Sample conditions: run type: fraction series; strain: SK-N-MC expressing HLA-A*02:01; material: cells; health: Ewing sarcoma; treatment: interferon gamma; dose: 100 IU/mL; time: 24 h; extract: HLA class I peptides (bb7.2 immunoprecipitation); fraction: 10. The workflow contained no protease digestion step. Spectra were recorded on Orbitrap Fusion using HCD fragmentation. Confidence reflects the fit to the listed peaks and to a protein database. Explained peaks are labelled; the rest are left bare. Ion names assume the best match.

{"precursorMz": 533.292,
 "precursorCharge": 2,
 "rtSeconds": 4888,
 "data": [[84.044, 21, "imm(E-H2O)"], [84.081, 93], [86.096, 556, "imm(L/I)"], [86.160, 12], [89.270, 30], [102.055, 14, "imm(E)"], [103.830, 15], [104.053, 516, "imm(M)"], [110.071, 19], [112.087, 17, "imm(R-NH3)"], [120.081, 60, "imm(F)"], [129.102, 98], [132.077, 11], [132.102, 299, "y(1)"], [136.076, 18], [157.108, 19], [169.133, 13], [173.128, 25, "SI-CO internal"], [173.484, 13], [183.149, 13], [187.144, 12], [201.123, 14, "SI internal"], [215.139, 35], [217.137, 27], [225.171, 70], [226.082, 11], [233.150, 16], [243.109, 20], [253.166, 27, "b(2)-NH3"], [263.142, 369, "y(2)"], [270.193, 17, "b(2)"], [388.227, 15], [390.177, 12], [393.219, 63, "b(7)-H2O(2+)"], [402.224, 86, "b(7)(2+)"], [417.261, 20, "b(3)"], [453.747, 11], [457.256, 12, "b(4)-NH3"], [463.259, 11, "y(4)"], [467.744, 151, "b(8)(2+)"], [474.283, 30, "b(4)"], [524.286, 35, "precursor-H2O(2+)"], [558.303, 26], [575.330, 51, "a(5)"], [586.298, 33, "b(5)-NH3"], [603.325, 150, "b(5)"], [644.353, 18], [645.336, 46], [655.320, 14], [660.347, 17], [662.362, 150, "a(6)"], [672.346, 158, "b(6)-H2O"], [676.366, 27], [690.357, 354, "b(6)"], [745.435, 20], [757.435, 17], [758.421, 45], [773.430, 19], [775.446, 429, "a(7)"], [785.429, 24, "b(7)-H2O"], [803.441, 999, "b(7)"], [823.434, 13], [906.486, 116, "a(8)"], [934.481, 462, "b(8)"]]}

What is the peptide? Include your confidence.
RIFGESIMI
Chance of being right: 99%

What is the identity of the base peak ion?
At m/z 803.441: b(7), corresponding to the first 7 residues (RIFGESI), charge 1+.

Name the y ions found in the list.
y1, y2 and y4.

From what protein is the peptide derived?
Nucleoporin NUP35 (NUP35, Q8NFH5), residues 230 to 238.